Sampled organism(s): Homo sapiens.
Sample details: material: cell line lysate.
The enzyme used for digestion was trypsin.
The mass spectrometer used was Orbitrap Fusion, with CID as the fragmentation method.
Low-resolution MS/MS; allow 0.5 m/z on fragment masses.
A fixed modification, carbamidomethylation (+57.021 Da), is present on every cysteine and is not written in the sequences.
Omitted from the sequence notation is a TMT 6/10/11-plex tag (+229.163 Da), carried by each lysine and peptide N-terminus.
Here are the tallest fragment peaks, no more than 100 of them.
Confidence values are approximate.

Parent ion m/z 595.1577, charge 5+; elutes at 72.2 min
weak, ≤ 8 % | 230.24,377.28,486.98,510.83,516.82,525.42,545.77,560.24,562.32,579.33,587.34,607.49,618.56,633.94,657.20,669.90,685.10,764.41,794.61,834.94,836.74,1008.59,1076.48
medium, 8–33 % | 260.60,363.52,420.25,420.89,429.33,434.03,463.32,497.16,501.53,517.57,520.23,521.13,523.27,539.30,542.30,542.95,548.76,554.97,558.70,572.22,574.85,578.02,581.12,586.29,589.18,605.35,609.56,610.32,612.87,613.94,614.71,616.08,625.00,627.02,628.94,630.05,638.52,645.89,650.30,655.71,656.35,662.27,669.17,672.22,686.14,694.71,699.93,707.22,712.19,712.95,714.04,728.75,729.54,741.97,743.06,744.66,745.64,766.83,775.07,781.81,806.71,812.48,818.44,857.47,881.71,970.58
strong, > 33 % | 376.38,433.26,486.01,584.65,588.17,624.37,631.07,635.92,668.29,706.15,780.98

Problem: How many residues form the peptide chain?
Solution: Its length is 23 residues.

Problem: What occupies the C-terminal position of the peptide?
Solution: The residue is lysine (K).

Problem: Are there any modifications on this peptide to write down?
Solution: No reportable modification.

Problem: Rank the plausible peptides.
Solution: {"QVVSTLLINIIPEDHIPLNLSGK": "99%"}

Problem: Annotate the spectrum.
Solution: y1 376.38 | y1 13C 377.28 | a2 or b6^2+ 429.33 | y2 433.26 | y3 520.23 | b3-NH3 539.30 | y16^3+ 668.29 | y17^3+ 706.15 | y12^2+ 775.07 | b6 857.47 | b7 970.58

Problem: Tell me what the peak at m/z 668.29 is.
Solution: That's y16^3+ at m/z 668.29, in other words the last 16 residues (INIIPEDHIPLNLSGK), charge 3+.

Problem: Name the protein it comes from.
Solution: DNA-directed RNA polymerase I subunit RPA1 (POLR1A, O95602), residues 686 to 708.

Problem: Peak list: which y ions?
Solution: y1, y2, y3, y12, y16 and y17.

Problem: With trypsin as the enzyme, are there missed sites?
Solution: No site was missed.